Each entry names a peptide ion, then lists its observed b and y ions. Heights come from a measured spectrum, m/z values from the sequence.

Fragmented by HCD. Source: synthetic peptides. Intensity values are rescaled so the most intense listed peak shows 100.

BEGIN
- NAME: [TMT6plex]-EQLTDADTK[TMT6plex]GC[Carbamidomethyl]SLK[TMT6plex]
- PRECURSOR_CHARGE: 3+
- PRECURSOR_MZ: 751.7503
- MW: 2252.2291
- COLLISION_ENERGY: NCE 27
pk 359.21 12.19 = b1;
pk 376.28 12.19 = y1;
pk 487.27 4.88 = b2;
pk 489.36 2.44 = y2;
pk 575.85 4.88 = y6++;
pk 576.39 2.44 = y3;
pk 600.36 4.88 = b3;
pk 626.38 100.00 = y7++;
pk 683.89 4.88 = y8++;
pk 719.41 75.59 = y9++;
pk 730.90 14.64 = b9++;
pk 736.42 2.44 = y4;
pk 759.41 4.88 = b10++;
pk 776.92 4.88 = y10++;
pk 793.44 4.88 = y5;
pk 816.43 26.83 = b5;
pk 827.45 9.75 = y11++;
pk 839.43 4.88 = b11++;
pk 883.99 7.32 = y12++;
pk 939.49 4.88 = b13++;
pk 948.02 9.75 = y13++;
pk 1002.49 26.83 = b7
END

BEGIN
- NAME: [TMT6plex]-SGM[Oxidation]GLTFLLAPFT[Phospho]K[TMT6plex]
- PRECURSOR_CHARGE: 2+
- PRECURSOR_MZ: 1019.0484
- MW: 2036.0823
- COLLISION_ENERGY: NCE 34
pk 317.20 18.01 = b1;
pk 374.22 8.00 = b2;
pk 376.28 100.00 = y1;
pk 521.26 14.00 = b3;
pk 578.28 12.00 = b4;
pk 691.36 23.00 = b5;
pk 792.41 15.00 = b6;
pk 801.41 33.01 = y4;
pk 939.48 23.00 = b7;
pk 1052.56 29.00 = b8;
pk 1165.65 42.99 = b9;
pk 1236.69 43.99 = b10
END

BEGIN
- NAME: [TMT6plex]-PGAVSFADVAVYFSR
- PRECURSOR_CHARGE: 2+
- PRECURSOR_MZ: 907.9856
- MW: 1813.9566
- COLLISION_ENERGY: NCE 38
pk 175.12 68.99 = y1;
pk 262.15 10.00 = y2;
pk 384.24 25.00 = b2;
pk 409.22 7.00 = y3;
pk 455.28 58.98 = b3;
pk 554.35 40.99 = b4;
pk 572.28 12.00 = y4;
pk 641.38 21.00 = b5;
pk 742.39 10.00 = y6;
pk 788.45 16.00 = b6;
pk 841.46 100.00 = y7;
pk 859.49 8.00 = b7;
pk 956.48 9.00 = y8;
pk 974.51 77.98 = b8;
pk 1027.52 9.00 = y9;
pk 1073.58 18.99 = b9;
pk 1144.62 30.00 = b10;
pk 1174.59 11.00 = y10;
pk 1243.69 12.00 = b11;
pk 1261.62 29.00 = y11;
pk 1360.69 8.00 = y12
END

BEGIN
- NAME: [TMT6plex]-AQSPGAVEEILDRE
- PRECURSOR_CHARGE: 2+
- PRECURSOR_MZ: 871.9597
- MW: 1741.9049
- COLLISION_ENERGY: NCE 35
pk 148.06 1.00 = y1;
pk 301.21 56.98 = b1;
pk 304.16 100.00 = y2;
pk 419.19 8.00 = y3;
pk 429.27 68.02 = b2;
pk 516.30 62.01 = b3;
pk 532.27 6.00 = y4;
pk 614.31 2.00 = y11++;
pk 645.36 27.00 = y5;
pk 670.37 10.00 = b5;
pk 741.41 31.01 = b6;
pk 774.40 20.00 = y6;
pk 798.43 13.00 = b13++;
pk 840.48 18.99 = b7;
pk 903.44 5.00 = y7;
pk 969.52 17.00 = b8;
pk 1002.51 6.00 = y8;
pk 1073.55 4.00 = y9;
pk 1098.56 29.00 = b9;
pk 1130.57 5.00 = y10;
pk 1211.65 8.00 = b10;
pk 1227.62 34.01 = y11;
pk 1314.65 15.00 = y12;
pk 1324.73 2.00 = b11;
pk 1439.76 7.00 = b12;
pk 1442.71 6.00 = y13
END

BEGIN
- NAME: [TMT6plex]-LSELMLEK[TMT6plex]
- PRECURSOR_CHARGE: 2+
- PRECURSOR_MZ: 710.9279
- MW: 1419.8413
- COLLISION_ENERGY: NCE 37
pk 343.25 82.37 = b1;
pk 376.28 100.00 = y1;
pk 430.29 35.30 = b2;
pk 505.32 64.70 = y2;
pk 559.33 100.00 = b3;
pk 618.40 58.84 = y3;
pk 672.41 82.37 = b4;
pk 749.44 58.84 = y4;
pk 803.45 76.46 = b5;
pk 862.53 35.30 = y5;
pk 916.54 41.19 = b6;
pk 991.57 17.65 = y6;
pk 1045.58 35.30 = b7;
pk 1078.60 58.84 = y7
END

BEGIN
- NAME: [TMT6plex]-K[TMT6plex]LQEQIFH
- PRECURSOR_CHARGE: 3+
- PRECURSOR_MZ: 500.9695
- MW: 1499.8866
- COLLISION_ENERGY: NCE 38
pk 156.08 60.99 = y1;
pk 294.22 2.00 = b1++;
pk 303.15 12.00 = y2;
pk 350.76 4.00 = b2++;
pk 414.79 11.00 = b3++;
pk 479.31 34.01 = b4++;
pk 543.34 100.00 = b5++;
pk 587.43 1.00 = b1;
pk 599.88 24.00 = b6++;
pk 673.42 4.00 = b7++;
pk 957.61 2.00 = b4;
pk 1085.67 3.00 = b5
END

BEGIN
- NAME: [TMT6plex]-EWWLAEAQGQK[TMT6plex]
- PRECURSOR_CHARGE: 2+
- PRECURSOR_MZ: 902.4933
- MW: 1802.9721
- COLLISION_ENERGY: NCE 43
pk 359.21 100.00 = b1;
pk 376.28 26.00 = y1;
pk 504.33 5.00 = y2;
pk 545.29 41.99 = b2;
pk 561.36 15.00 = y3;
pk 689.41 5.00 = y4;
pk 731.37 20.00 = b3;
pk 760.45 6.00 = y5;
pk 844.46 10.00 = b4;
pk 889.49 3.00 = y6;
pk 915.49 6.00 = b5;
pk 960.53 4.00 = y7;
pk 1044.54 4.00 = b6;
pk 1073.62 2.00 = y8
END

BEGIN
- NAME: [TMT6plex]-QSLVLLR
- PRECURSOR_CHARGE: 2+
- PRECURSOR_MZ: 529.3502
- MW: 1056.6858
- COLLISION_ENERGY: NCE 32
pk 175.12 100.00 = y1;
pk 288.20 6.00 = y2;
pk 358.23 23.00 = b1;
pk 401.29 5.00 = y3;
pk 445.26 10.00 = b2;
pk 500.36 6.00 = y4;
pk 558.34 35.01 = b3;
pk 613.44 6.00 = y5;
pk 657.41 83.01 = b4;
pk 700.47 32.01 = y6;
pk 770.50 93.99 = b5;
pk 883.58 37.01 = b6
END

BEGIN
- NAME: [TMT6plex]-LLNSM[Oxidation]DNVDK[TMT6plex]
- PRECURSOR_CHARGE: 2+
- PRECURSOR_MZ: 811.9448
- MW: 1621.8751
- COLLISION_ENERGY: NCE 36
pk 343.25 66.99 = b1;
pk 376.28 100.00 = y1;
pk 456.34 37.01 = b2;
pk 491.30 23.00 = y2;
pk 570.38 22.00 = b3;
pk 590.37 7.00 = y3;
pk 657.41 12.00 = b4;
pk 704.41 34.01 = y4;
pk 804.45 8.00 = b5;
pk 819.44 9.00 = y5;
pk 919.48 3.00 = b6;
pk 1033.52 1.00 = b7;
pk 1053.51 1.00 = y7;
pk 1167.55 2.00 = y8;
pk 1247.61 2.00 = b9
END